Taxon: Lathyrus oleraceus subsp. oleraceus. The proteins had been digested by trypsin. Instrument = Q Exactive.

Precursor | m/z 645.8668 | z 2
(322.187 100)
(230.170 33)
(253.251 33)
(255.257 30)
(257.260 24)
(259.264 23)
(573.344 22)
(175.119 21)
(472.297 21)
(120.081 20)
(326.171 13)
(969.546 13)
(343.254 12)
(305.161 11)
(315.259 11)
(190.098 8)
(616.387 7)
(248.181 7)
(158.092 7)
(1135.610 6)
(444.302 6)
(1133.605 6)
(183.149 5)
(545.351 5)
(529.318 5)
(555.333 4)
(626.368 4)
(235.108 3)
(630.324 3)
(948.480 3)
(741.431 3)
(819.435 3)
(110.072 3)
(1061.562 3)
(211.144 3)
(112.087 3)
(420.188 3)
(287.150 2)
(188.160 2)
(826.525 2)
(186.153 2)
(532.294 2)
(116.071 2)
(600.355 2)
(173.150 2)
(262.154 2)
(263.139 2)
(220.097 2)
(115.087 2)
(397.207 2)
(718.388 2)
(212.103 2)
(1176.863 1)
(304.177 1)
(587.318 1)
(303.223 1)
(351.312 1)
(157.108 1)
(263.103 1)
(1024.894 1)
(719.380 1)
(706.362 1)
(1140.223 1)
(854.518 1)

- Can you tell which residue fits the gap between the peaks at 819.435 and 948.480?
  The gap comes to 129.045. The residue that fits is glutamate (E), residue mass 129.043.

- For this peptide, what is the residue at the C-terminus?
  Arginine (R)

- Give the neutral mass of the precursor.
  Result 1289.719 Da; calc: (m/z − 1.00728) × 2.

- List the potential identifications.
  1) [TMT6plex]-LETAPIDFR - 0.99

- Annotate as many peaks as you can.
  322.187 [y2] | 230.170 [intact tag] | 573.344 [b3] | 175.119 [y1] | 472.297 [b2] | 120.081 [F immonium] | 326.171 [int. PID] | 969.546 [b7] | 343.254 [b1] | 305.161 [y2-NH3] | 315.259 [a1] | 158.092 [y1-NH3] | 444.302 [a2] | 183.149 [int. PI-CO] | 545.351 [a3] | 555.333 [b3-H2O] | 626.368 [b4-H2O] | 235.108 [int. DF-CO] | 630.324 [y5-NH3] | 948.480 [y8] | 741.431 [b5] | 819.435 [y7] | 211.144 [int. PI] | 112.087 [R-NH3 immonium] | 420.188 [y3-NH3] | 826.525 [a6] | 397.207 [int. APID] | 718.388 [y6] | 304.177 [y2-H2O] | 157.108 [y1-H2O] | 263.103 [int. DF] | 854.518 [b6]

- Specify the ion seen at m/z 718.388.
  What appears at m/z 718.388 is y6, namely the last 6 residues (APIDFR), charge 1+.

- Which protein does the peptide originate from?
  Cytochrome c oxidase subunit 6b-1 (KIW84_022221, A0A9D4YBY6, Pisum sativum), residues 118 to 126.

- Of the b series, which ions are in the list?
  b1, b2, b3, b5, b6 and b7.

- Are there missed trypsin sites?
  No missed sites.